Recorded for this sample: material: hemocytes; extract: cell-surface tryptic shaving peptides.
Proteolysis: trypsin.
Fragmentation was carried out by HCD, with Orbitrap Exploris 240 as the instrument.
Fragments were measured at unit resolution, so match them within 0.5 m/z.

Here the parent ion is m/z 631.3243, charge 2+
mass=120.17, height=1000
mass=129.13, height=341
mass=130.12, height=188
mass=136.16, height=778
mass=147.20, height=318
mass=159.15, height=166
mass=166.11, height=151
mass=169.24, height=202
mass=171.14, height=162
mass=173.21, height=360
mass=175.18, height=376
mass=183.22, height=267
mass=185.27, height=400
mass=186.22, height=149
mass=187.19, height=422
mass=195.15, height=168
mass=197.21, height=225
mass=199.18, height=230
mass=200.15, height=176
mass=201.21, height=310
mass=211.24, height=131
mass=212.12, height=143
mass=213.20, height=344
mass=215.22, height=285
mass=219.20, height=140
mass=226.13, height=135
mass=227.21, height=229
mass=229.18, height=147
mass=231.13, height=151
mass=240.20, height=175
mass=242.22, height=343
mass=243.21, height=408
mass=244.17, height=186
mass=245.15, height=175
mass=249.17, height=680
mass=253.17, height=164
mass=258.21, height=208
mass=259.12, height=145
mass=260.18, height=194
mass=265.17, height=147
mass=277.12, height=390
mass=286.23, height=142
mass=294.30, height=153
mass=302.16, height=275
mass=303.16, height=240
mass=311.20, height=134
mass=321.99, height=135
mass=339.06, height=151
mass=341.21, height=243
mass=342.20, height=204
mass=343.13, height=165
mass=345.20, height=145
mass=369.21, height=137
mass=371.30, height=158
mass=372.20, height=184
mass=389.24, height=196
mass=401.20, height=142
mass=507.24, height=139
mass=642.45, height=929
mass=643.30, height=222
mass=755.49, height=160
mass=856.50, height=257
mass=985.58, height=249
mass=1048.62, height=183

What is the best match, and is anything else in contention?
FEETLPEIQR [99%]

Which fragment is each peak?
y1 at 175.18, a2 at 249.17, b2 at 277.12, y2 at 303.16, y5 2+ at 321.99, b4 at 507.24, y5 at 642.45, y5 M+1 at 643.30, y6 at 755.49, y7 at 856.50, y8 at 985.58

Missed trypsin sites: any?
None were missed.